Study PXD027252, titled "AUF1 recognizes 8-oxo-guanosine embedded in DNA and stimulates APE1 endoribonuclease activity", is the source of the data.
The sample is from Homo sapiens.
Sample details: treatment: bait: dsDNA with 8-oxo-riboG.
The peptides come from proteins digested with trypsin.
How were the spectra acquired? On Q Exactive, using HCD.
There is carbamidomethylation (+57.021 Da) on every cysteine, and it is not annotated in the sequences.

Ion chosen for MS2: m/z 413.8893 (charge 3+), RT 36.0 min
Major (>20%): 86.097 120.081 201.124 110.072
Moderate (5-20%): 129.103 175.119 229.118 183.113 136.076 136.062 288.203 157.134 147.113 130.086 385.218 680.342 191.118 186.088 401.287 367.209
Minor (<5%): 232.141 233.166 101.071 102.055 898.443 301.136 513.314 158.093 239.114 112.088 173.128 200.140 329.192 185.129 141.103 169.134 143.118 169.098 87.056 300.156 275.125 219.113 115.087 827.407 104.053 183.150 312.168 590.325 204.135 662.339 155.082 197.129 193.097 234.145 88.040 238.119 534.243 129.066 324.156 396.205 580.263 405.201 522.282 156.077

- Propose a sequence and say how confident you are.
  LDIAFGTHHTK
Estimated confidence: confident

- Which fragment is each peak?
  imm L/I = 86.10; imm D = 88.04; imm H = 110.07; imm F = 120.08; y1-H2O = 129.10; y1-NH3 = 130.09; y1 = 147.11; IA-CO internal = 157.13; IA internal = 185.13; AF-CO internal = 191.12; a2 = 201.12; AF internal = 219.11; b2 = 229.12; TH internal = 239.11; HH internal = 275.13; y8^3+ = 300.16; y5^2+ = 312.17; y3-H2O = 367.21; y3 = 385.22; y7-H2O^2+ = 405.20; y4 = 522.28; y6-H2O = 662.34; y6 = 680.34; y7 = 827.41; y8 = 898.44